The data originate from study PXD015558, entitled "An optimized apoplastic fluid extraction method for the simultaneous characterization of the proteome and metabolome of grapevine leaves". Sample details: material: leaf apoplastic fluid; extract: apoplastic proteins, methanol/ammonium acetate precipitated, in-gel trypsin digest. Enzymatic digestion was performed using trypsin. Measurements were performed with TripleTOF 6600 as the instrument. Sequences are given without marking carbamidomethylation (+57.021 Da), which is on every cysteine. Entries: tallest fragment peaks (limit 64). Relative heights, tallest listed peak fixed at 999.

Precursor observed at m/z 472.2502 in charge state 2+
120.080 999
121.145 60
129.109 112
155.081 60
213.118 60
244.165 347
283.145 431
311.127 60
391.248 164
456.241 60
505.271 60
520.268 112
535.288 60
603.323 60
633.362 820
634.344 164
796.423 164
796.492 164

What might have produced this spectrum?
FYIEFPK, probability 0.99

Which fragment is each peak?
imm(F) (120.080) | y2 (244.165) | a2 (283.145) | b2 (311.127) | y3 (391.248) | y4 (520.268) | y5 (633.362) | y6 (796.423)

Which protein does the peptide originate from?
peroxidase (VIT_11s0016g05280, F6HH88), residues 617 to 623; it is shared, with other genes numbering 1.

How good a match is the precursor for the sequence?
Calculated m/z: 472.2498; error: +0.8 ppm.

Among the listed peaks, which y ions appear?
y2, y3, y4, y5 and y6.